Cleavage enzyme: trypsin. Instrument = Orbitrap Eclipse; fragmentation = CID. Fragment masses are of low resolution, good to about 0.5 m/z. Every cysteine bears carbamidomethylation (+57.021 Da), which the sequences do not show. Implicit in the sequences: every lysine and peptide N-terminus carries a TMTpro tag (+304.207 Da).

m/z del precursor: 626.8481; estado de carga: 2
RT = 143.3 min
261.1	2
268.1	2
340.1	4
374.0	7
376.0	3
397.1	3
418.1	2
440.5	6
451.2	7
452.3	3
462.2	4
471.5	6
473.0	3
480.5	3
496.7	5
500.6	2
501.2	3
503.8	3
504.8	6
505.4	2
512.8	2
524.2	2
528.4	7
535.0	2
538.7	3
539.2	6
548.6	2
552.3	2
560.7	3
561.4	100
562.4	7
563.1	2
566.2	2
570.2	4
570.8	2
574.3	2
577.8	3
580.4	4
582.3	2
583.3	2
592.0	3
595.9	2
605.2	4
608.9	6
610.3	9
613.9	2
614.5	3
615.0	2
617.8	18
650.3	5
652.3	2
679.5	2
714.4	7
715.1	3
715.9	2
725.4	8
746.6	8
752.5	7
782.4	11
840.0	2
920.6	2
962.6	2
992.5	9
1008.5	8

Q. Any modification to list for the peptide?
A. No modification to report.

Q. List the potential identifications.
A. SFWGPLEL - firm, 98%

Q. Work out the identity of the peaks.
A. 261.1 = y2+ +EL; 528.4 = y5+ +GPL; 714.4 = y6+ +W; 725.4 = b3+ +SFW; 782.4 = b4+ +G; 992.5 = b6+ +PL; 617.8 = parent-H2O++